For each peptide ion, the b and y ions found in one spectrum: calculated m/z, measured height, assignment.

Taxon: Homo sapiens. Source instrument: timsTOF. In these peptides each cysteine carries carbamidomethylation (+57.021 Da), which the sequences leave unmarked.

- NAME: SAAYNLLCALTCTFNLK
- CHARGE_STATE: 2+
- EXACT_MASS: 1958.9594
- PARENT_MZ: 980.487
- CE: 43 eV
374.240/48.9 [y3] 393.177/76.7 [b4] 507.220/68.9 [b5] 620.304/66.7 [b6] 622.356/58.9 [y5]
733.388/32.2 [b7] 782.387/86.7 [y6] 883.434/30.0 [y7] 964.456/100.0 [b9] 996.518/46.7 [y8]
1067.555/41.1 [y9] 1077.540/73.3 [b10] 1227.586/70.0 [y10] 1340.670/52.2 [y11]
$$$$

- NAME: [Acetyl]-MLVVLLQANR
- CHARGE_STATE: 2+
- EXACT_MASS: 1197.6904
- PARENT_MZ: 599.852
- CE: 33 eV
287.142/13.3 [b2] 386.211/34.9 [b3] 485.279/14.1 [b4] 488.258/26.1 [y4] 598.363/21.3 [b5]
601.342/93.2 [y5] 711.447/26.9 [b6] 714.426/21.7 [y6] 813.494/100.0 [y7] 912.562/22.5 [y8]
1025.647/21.7 [y9]
$$$$

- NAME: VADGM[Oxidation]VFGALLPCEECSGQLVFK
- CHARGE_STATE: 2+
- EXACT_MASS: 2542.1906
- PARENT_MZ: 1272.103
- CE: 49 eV
294.181/63.6 [y2] 393.250/28.9 [y3] 490.197/20.7 [b5] 506.334/51.2 [y4] 589.265/70.3 [b6]
691.414/66.9 [y6] 736.333/99.2 [b7] 778.446/51.2 [y7] 793.355/22.3 [b8] 864.392/71.9 [b9]
938.476/100.0 [y8] 977.476/42.1 [b10] 1067.519/38.0 [y9] 1090.560/52.1 [b11] 1196.562/46.3 [y10]
1453.645/54.5 [y12] 1566.729/30.6 [y13]
$$$$

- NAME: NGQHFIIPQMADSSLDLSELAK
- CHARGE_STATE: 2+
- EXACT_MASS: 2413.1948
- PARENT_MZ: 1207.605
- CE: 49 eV
547.309/88.0 [y5] 584.258/46.7 [b5] 660.393/54.3 [y6] 697.342/75.0 [b6] 810.426/100.0 [b7]
1177.595/35.9 [y11] 1604.784/42.4 [y15]
$$$$

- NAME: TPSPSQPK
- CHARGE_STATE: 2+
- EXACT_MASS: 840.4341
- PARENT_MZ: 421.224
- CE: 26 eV
199.108/51.8 [b2] 244.166/64.5 [y2] 459.256/78.7 [y4] 556.309/100.0 [y5] 598.283/32.5 [b6]
643.341/36.0 [y6] 740.394/19.8 [y7]
$$$$

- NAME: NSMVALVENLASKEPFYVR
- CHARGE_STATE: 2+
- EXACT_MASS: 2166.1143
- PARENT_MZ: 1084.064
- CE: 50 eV
333.123/92.9 [b3] 437.251/100.0 [y3] 938.509/72.9 [y7] 1096.579/55.3 [y9] 1551.817/51.8 [y13]
$$$$